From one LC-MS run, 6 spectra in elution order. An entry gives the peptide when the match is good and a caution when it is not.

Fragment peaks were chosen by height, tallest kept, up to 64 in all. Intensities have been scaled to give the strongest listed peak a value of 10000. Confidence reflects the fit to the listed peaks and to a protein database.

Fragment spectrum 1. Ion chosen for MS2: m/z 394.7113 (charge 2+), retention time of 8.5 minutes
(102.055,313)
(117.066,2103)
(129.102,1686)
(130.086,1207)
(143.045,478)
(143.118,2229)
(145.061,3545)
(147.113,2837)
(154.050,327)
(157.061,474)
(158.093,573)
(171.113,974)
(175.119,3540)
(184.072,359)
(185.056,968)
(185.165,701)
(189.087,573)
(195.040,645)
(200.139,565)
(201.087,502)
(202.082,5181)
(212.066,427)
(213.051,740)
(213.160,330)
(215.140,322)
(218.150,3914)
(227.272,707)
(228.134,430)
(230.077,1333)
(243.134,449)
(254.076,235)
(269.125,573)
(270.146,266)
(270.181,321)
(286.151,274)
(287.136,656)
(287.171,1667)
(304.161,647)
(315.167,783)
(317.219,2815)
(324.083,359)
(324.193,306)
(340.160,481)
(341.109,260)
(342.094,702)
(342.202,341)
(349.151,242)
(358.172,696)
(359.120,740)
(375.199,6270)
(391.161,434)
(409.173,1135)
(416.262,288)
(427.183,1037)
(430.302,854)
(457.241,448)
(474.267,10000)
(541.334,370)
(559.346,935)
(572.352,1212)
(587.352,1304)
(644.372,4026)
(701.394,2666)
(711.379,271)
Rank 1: DNEIVAK
ID confidence: highly likely
Peak assignments: 102.055: E immonium, 129.102: y1-18, 130.086: y1-17, 147.113: y1, 200.139: y2-18, 202.082: a2, 212.066: b2-18, 213.051: b2-17, 218.150: y2, 230.077: b2, 317.219: y3, 324.193: EIV-18 internal, 341.109: b3-18, 342.094: b3-17, 342.202: EIV internal, 359.120: b3, 430.302: y4, 541.334: y5-18, 559.346: y5

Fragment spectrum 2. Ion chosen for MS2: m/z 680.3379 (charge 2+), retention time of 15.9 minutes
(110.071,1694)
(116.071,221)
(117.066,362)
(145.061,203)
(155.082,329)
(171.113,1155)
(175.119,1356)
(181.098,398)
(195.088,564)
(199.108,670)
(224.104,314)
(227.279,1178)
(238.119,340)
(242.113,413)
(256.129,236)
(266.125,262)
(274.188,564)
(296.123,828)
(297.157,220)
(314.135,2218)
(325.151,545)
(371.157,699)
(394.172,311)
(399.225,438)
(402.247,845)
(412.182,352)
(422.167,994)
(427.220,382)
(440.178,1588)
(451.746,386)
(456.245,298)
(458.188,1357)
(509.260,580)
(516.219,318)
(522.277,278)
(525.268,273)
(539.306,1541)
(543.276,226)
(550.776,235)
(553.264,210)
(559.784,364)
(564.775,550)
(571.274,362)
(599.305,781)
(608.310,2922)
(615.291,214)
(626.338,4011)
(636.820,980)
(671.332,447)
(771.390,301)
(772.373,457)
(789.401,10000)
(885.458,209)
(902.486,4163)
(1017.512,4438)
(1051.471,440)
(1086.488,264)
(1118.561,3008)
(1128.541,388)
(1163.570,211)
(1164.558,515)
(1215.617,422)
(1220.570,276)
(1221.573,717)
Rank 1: no reliable match

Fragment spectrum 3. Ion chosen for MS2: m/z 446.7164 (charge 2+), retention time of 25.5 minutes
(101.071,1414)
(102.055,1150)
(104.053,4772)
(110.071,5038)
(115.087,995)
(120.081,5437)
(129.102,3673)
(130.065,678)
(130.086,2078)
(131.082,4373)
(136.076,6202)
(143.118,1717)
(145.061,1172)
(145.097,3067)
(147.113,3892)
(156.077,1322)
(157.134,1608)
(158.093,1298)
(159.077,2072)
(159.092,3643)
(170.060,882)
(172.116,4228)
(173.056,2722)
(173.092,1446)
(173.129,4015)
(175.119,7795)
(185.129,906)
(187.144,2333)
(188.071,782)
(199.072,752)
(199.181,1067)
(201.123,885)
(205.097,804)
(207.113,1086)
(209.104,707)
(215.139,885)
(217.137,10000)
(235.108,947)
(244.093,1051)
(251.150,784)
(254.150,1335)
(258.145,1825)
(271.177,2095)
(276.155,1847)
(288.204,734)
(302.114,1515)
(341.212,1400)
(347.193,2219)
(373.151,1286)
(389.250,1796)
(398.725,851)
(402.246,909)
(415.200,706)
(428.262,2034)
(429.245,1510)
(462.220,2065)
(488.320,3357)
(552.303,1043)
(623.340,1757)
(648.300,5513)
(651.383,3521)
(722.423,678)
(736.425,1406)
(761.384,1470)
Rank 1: none found

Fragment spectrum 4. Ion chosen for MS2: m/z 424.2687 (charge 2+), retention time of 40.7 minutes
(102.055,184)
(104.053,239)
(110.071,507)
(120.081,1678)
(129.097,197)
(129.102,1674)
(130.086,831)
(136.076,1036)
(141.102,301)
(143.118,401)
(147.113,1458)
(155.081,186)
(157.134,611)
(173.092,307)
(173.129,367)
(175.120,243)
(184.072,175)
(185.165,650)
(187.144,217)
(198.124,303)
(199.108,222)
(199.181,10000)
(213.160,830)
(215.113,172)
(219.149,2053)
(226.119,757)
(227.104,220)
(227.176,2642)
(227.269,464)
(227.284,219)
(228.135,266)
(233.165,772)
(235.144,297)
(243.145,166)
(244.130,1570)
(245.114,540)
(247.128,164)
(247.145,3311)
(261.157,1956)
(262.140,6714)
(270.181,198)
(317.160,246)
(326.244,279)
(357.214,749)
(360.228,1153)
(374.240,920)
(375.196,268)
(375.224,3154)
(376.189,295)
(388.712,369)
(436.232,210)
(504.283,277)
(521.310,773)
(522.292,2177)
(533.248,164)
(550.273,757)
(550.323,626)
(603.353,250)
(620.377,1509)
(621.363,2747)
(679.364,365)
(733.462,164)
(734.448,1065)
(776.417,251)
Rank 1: FVILLDK
ID confidence: about even
Peak assignments: 120.081: F immonium, 129.102: y1-18, 130.086: y1-17, 147.113: y1, 219.149: a2, 244.130: y2-18, 245.114: y2-17, 247.145: b2, 262.140: y2, 326.244: VIL internal, 357.214: y3-18, 360.228: b3, 375.224: y3

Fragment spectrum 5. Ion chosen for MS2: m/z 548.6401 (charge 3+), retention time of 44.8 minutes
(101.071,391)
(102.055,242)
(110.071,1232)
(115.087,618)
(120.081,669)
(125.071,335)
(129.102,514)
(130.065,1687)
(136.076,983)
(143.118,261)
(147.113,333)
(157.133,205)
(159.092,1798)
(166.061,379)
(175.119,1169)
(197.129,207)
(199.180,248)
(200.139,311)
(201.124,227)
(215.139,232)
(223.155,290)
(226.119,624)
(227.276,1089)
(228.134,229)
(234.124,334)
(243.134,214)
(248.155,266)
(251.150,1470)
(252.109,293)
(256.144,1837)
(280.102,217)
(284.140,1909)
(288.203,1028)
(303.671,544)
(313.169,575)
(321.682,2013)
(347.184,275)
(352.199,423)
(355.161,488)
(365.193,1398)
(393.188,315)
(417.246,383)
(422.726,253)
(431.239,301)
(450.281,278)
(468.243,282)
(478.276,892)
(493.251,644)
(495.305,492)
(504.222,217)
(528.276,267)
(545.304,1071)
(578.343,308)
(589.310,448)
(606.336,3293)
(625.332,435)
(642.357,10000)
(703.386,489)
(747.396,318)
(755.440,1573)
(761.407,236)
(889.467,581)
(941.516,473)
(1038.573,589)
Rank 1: not identified

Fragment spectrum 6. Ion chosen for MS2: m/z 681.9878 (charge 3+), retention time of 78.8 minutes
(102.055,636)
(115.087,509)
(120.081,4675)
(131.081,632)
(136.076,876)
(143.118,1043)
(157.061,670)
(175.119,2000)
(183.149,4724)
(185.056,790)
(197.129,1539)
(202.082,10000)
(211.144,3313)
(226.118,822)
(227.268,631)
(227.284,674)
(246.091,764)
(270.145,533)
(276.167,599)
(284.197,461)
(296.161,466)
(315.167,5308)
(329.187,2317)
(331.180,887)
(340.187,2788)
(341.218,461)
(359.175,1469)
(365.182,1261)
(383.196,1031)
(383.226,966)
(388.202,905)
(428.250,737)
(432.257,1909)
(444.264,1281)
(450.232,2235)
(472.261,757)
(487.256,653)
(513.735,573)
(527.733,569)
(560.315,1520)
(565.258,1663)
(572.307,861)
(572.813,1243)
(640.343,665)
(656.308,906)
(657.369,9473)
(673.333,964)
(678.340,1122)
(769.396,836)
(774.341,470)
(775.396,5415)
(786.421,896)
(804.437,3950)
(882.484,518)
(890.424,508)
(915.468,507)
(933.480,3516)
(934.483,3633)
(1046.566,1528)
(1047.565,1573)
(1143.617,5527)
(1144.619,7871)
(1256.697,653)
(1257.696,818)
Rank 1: no peptide assigned
Some peaks fit a peptide that may have been co-isolated: SNLIGMGILPLEFPQGVTR (3+, m/z 681.37): 175.119: y1, 202.082: b2, 276.167: y2, 315.167: b3, 428.250: b4, 432.257: y4, 560.315: y5, 657.369: y6, 673.333: b7, 786.421: b8, 804.437: y7, 933.480: y8, 1046.566: y9, 1143.617: y10, 1256.697: y11

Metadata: Protein digestion was performed with trypsin. Fragmented using HCD.